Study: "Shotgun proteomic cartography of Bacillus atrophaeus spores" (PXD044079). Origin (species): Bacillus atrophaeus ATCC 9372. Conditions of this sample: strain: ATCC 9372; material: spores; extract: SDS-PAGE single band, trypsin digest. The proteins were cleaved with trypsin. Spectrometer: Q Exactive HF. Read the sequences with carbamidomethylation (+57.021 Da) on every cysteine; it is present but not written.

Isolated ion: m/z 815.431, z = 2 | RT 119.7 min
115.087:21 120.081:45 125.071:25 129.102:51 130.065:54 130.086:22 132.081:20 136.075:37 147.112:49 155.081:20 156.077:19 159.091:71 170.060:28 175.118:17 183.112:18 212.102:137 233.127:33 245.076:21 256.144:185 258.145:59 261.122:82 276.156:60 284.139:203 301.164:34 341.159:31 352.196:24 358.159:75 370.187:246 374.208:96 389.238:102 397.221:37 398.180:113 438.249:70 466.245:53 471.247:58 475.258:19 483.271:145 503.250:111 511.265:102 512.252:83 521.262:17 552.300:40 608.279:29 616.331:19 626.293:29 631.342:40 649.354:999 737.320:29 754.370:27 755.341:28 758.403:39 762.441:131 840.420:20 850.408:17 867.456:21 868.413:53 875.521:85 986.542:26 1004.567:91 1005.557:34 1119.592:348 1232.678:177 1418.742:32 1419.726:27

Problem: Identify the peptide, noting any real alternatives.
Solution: GGPWLDELIPYLEK
Confidence in the match: 99%

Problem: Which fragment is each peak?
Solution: y1 (147.112) | y2 (276.156) | y3 (389.238) | y4 (552.300) | y5 (649.354) | y6 (762.441) | y7 (875.521) | y8 (1004.567) | y9 (1119.592) | y10 (1232.678) | y11 (1418.742) | y12++ (758.403) | b3 (212.102) | b4 (398.180) | b5 (511.265) | b6 (626.293) | b7 (755.341) | b8 (868.413) | y1-H2O (129.102) | y1-NH3 (130.086) | y2-H2O (258.145) | y5-H2O (631.342) | y8-H2O (986.542) | b6-H2O (608.279) | b7-H2O (737.320) | b8-H2O (850.408) | a4 (370.187) | a5 (483.271) | a8 (840.420) | internal GP (155.081) | internal PY-CO (233.127) | internal DE (245.076) | internal PW-CO (256.144) | internal PY (261.122) | internal PW (284.139) | internal GPW (341.159) | internal LDE (358.159) | internal IPY (374.208) | internal PWL (397.221) | internal LDEL (471.247) | internal PYLE (503.250) | internal PWLD (512.252) | internal PWLDEL (754.370) | imm. Y (136.075) | imm. W (159.091)

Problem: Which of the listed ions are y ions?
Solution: y1, y2, y3, y4, y5, y6, y7, y8, y9, y10, y11 and y12.

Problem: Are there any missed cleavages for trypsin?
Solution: The peptide contains none.

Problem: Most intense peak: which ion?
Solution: The peak at m/z 649.354 belongs to y5, i.e. the last 5 residues (PYLEK), charge 1+.